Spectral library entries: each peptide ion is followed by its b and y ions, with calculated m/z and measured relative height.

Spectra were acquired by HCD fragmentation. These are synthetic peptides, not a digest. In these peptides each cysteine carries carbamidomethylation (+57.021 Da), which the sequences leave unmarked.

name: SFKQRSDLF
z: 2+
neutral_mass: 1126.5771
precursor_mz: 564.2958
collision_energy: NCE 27
mz: [166.086, 235.108, 279.170, 363.203, 367.701, 425.214, 447.246, 481.229, 481.756, 491.261, 520.780, 637.330, 647.362, 734.394, 765.389, 849.421, 893.484, 962.505, 1040.552]
abundance: [27, 24, 18, 4, 2, 76, 100, 1, 97, 12, 30, 21, 6, 3, 70, 32, 65, 24, 1]
ann: ["y1", "b2", "y2", "b3", "b6^2", "b7^2", "y7^2", "y4", "b8^2", "b4", "y8^2", "y5", "b5", "b6", "y6", "b7", "y7", "b8", "y8"]

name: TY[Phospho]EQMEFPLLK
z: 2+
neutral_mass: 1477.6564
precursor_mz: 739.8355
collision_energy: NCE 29
mz: [147.113, 260.197, 345.085, 470.334, 474.127, 602.186, 617.402, 746.445, 877.485, 1134.586]
abundance: [67, 16, 99, 97, 51, 27, 51, 28, 90, 100]
ann: ["y1", "y2", "b2", "y4", "b3", "b4", "y5", "y6", "y7", "y9"]

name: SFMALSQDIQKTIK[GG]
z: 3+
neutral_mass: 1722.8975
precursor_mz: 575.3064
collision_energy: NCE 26
mz: [235.108, 261.156, 366.148, 374.240, 422.766, 437.185, 475.287, 480.280, 544.309, 550.269, 587.825, 603.382, 644.367, 679.886, 731.441, 745.406, 818.940, 844.525, 880.387, 959.552, 1087.611, 1174.643]
abundance: [83, 79, 29, 15, 3, 24, 7, 2, 6, 9, 45, 14, 41, 66, 27, 100, 2, 11, 5, 22, 5, 13]
ann: ["b2", "y1", "b3", "y2", "y6^2", "b4", "y3", "y7^2", "y8^2", "b5", "y9^2", "y4", "y10^2", "y11^2", "y5", "y12^2", "y13^2", "y6", "b8", "y7", "y8", "y9"]

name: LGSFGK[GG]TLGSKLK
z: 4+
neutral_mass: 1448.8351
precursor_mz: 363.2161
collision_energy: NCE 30
mz: [147.113, 171.113, 238.166, 258.145, 260.197, 266.676, 323.218, 330.210, 373.742, 388.292, 398.240, 427.250, 475.324, 494.811, 523.322, 532.345, 596.856, 640.372, 645.429, 746.477, 988.615, 1045.636]
abundance: [18, 15, 2, 5, 17, 5, 5, 2, 4, 8, 3, 3, 13, 47, 22, 100, 12, 2, 31, 47, 3, 1]
ann: ["y1", "b2", "y4^2", "b3", "y2", "y5^2", "y6^2", "y8^3", "y7^2", "y3", "y10^3", "y11^3", "y4", "y8^2", "y9^2", "y5", "y10^2", "y11^2", "y6", "y7", "y8", "y9"]